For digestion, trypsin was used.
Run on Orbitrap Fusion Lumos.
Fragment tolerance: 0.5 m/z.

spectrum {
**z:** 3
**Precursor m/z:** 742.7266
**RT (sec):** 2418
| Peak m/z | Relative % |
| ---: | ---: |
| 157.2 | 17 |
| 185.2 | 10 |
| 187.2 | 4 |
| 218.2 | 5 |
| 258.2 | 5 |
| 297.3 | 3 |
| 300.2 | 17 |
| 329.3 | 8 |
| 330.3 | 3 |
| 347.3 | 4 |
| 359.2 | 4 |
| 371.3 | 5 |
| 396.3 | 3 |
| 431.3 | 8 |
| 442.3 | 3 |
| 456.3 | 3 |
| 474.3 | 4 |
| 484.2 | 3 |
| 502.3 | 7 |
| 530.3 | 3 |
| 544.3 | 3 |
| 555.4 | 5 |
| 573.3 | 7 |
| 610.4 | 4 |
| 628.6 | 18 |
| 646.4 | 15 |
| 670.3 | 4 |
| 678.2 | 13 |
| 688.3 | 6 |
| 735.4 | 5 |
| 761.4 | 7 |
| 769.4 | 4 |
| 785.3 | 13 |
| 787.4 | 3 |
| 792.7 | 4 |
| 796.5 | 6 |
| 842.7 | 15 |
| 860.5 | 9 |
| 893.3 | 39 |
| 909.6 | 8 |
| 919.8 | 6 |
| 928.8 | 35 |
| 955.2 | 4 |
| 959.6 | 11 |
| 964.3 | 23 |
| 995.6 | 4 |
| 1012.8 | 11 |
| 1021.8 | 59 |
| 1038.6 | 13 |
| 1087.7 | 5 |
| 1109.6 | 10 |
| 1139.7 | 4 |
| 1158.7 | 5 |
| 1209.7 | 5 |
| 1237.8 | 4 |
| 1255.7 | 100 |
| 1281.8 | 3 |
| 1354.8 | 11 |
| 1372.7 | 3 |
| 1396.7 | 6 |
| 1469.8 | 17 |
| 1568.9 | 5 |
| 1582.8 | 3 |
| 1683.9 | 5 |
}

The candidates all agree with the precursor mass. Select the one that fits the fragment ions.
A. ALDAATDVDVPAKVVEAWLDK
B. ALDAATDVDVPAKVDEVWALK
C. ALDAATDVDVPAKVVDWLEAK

C fits best. b and y ions with a match: 25 for A, 24 for B and 28 for C.

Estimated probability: 99%
Peak assignments: 218.2 = y2; 347.3 = y3; 646.4 = y5; 761.4 = y6; 860.5 = y7; 959.6 = y8; 1087.7 = y9; 544.3 = y9^2; 1158.7 = y10; 1255.7 = y11; 628.6 = y11^2; 1354.8 = y12; 678.2 = y12^2; 1469.8 = y13; 735.4 = y13^2; 1568.9 = y14; 785.3 = y14^2; 1683.9 = y15; 842.7 = y15^2; 893.3 = y16^2; 928.8 = y17^2; 964.3 = y18^2; 1021.8 = y19^2; 185.2 = b2; 300.2 = b3; 371.3 = b4; 1139.7 = b12; 329.3 = y3-H2O; 1237.8 = y11-H2O; 955.2 = y18-H2O^2; 1012.8 = y19-H2O^2; 157.2 = a2